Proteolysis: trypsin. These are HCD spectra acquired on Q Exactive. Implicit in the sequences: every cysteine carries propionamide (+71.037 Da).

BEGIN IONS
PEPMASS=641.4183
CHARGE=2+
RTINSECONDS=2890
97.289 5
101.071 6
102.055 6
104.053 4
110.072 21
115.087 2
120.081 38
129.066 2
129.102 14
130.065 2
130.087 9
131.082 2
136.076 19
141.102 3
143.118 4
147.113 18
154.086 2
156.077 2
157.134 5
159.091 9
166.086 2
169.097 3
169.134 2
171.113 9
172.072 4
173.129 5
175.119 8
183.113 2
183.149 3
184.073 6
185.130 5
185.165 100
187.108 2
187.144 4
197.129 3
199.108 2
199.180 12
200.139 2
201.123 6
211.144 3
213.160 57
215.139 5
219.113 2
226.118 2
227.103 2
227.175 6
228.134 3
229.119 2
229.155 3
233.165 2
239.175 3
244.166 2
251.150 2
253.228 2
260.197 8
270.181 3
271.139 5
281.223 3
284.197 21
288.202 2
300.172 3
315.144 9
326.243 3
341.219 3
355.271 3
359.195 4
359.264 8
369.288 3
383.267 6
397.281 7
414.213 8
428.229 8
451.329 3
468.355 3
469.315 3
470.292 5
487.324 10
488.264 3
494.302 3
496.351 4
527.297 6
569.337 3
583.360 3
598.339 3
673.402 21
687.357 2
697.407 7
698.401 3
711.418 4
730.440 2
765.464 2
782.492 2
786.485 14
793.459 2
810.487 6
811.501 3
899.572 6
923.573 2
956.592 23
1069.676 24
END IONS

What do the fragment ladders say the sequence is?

The 2+ precursor at m/z 641.4183 corresponds to a neutral mass of 1280.822 Da.

y series, C-terminal end first, starting from the mass of water plus a proton (19.018):
y1 147.113: +128.095 = K
y2 260.197: +113.084 = L/I
y3 359.264: +99.067 = V
y4 487.324: +128.060 = Q
y5 673.402: +186.078 = W
y6 786.485: +113.083 = L/I
y7 899.572: +113.087 = L/I
y8 956.592: +57.020 = G
y9 1069.676: +113.084 = L/I
Mass difference, last y ion to MH+: 212.15 = tentatively L/I + V, order unknown

From a start of one proton (1.007), the b ions read from the N-terminal end:
b2 213.160: +212.153 = tentatively L/I + V, order unknown
b3 326.243: +113.083 = L/I
b4 383.267: +57.024 = G
b5 496.351: +113.084 = L/I
b ion 923.573: +427.222 = a gap that this step does not resolve
Interval from the last b ion to the full peptide (MH+ less H2O): 340.25 = a gap that this step does not resolve

Putting the steps together: {212.153}LGLLWQVLK. This is not a full sequence. L is written for L/I.

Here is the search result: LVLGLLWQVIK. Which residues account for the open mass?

Gap 212.153 -> LV (212.152)
Its calculated mass is 1280.822 Da, and the precursor gives 1280.822.

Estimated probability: 0.99
Peak annotations: 101.071: Q immonium; 129.102: y1-H2O; 130.087: y1-NH3; 143.118: internal-LG-CO; 147.113: y1; 159.091: W immonium; 171.113: internal-LG; 185.165: a2; 199.180: internal-LL-CO; 200.139: internal-QV-CO; 213.160: b2; 227.175: internal-LL; 228.134: internal-QV; 260.197: y2; 270.181: internal-VLG; 284.197: internal-LGL; 300.172: internal-LW; 315.144: internal-WQ; 326.243: b3; 341.219: internal-QVI; 355.271: a4; 359.264: y3; 383.267: b4; 397.281: internal-LGLL; 414.213: internal-WQV; 428.229: internal-LWQ; 468.355: a5; 469.315: y4-H2O; 470.292: y4-NH3; 487.324: y4; 496.351: b5; 527.297: internal-LWQV; 673.402: y5; 786.485: y6; 899.572: y7; 923.573: b8; 956.592: y8; 1069.676: y9